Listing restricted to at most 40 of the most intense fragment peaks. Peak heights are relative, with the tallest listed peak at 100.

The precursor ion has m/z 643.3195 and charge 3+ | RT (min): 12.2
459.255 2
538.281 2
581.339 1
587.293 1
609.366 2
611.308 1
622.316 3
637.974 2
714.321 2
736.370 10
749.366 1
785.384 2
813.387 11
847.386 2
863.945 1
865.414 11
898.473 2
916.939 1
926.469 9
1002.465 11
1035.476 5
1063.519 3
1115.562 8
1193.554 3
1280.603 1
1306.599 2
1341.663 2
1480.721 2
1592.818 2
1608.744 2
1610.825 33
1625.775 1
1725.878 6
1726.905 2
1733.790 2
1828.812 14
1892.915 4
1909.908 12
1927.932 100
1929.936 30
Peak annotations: precursor 1927.93; y13 1610.83; y8 1002.47; y7 865.41; b7 813.39; y6 736.37; b8 926.47; y9 1115.56; y14 1725.88; y5 622.32; b9 1063.52; b11 1306.60; y12-NH3 1480.72; y11 1341.66; b13-NH3 1608.74; a8 898.47; y13-H2O 1592.82; y7-H2O 847.39; y12++ 749.37; b5 587.29; b13 1625.78
Candidates:
1) VCDIRPEIHENYRING [0.99]
Error: -0.2 ppm | Protein match: V-type proton ATPase subunit G 1 (Atp6v1g1, Q9CR51) | Location: 103-118 | Taxon: Mus musculus | Neutral mass: 1926.937 Da | Order not shown by the fragments: V1-C2, P6-E7, Y12-R13, I14-G16

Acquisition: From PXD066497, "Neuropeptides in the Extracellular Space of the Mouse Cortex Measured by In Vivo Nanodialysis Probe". The sample is from Mus musculus. Proteolytic digestion was not part of the sample preparation. Measurements were performed with timsTOF Pro as the instrument.